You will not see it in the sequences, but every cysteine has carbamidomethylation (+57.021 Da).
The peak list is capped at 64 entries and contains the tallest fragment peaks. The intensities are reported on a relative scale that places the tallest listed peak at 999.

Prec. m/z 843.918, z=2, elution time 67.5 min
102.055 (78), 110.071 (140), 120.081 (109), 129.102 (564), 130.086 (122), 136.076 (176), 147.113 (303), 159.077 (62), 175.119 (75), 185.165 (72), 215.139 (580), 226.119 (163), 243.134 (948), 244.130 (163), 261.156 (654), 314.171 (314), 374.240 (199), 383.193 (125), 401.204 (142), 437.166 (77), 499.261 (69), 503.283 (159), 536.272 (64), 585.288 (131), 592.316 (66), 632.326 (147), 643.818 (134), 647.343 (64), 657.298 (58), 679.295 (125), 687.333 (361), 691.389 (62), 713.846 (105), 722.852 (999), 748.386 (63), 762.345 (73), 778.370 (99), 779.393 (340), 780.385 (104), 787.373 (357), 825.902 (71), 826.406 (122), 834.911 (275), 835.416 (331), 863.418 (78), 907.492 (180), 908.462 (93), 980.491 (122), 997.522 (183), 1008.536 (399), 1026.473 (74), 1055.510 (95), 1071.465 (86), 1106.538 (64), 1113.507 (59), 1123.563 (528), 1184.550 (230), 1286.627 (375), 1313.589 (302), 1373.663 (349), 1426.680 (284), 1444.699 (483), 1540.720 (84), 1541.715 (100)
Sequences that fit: {"LEASYDTKFEEINK": "99%"}
Modifications: none | Calculated monoisotopic mass: 1685.8148 Da | Share of listed intensity explained: 85% | Cleavages seen: 13 of 13 | Neutral mass: 1685.821 Da | Termini: one end was not made by the enzyme | Order not fixed by the main ion series: none
Matched peaks:
| m/z | ion |
|---|---|
| 102.055 | immonium E |
| 120.081 | immonium F |
| 129.102 | y1-H2O |
| 130.086 | y1-NH3 |
| 136.076 | immonium Y |
| 147.113 | y1 |
| 159.077 | AS internal |
| 215.139 | a2 |
| 243.134 | b2 |
| 244.130 | y2-NH3 |
| 261.156 | y2 |
| 314.171 | b3 |
| 374.240 | y3 |
| 383.193 | b4-H2O |
| 401.204 | b4 |
| 437.166 | ASYD internal |
| 503.283 | y4 |
| 632.326 | y5 |
| 643.818 | y10²⁺ |
| 657.298 | b11²⁺ |
| 679.295 | b6 |
| 687.333 | y11²⁺ |
| 713.846 | b12²⁺ |
| 722.852 | y12²⁺ |
| 778.370 | y13-H2O²⁺ |
| 779.393 | y6 |
| 787.373 | y13²⁺ |
| 834.911 | p-H2O²⁺ |
| 835.416 | p-H2O²⁺ M+1 |
| 907.492 | y7 |
| 1008.536 | y8 |
| 1055.510 | b9 |
| 1106.538 | y9-NH3 |
| 1123.563 | y9 |
| 1184.550 | b10 |
| 1286.627 | y10 |
| 1313.589 | b11 |
| 1373.663 | y11 |
| 1426.680 | b12 |
| 1444.699 | y12 |
| 1540.720 | b13 |
| 1541.715 | b13 M+1 |

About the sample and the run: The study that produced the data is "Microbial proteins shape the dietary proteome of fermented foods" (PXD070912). Experimental condition: material: tempeh; extract: SDS lysate, S-Trap tryptic peptides. Protease: trypsin. Spectra were recorded on Orbitrap Exploris 480 using HCD fragmentation.